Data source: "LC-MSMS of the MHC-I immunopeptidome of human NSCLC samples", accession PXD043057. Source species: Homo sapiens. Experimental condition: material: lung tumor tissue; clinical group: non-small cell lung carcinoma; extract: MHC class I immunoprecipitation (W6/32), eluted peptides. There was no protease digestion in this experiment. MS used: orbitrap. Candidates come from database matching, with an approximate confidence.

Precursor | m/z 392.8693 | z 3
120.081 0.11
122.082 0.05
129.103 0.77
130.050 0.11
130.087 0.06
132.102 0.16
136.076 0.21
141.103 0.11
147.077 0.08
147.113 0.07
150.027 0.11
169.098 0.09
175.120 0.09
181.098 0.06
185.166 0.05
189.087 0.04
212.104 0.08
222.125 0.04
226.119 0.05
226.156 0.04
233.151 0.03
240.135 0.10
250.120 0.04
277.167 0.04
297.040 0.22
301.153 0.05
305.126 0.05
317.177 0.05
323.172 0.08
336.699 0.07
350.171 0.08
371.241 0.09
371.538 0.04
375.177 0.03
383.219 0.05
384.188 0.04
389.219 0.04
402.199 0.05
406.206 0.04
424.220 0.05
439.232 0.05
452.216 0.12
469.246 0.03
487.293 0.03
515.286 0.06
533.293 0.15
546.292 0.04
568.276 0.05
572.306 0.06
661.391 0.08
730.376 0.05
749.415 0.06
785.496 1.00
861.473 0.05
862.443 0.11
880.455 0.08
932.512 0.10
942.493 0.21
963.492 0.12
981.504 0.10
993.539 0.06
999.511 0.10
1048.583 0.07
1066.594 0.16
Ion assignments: 132.102 (y1 +L), 233.151 (y2 +T), 533.293 (y5 +GKD), 661.391 (y6 +K), 861.473 (y8 +AE), 932.512 (y9 +A), 515.286 (y10^2 +P), 181.098 (b2-CH4SO), 323.172 (b4-CH4SO), 452.216 (b5-CH4SO), 880.455 (b9-CH4SO), 981.504 (b10-CH4SO), 371.538 (precursor-CH4SO^3)
Best hit: M[+15.9949]PAAEKGKDTL (90%)
Formula: C49H85N13O18S
Intensity explained: 17%
Cleavages seen: 7 of 10
From protein: Transport and Golgi organization protein 1 homolog (MIA3, Q5JRA6)
Protein positions: 507-517
Measured neutral mass: 1175.586 Da
Residues the ladder does not order: A4-E5, G7-D9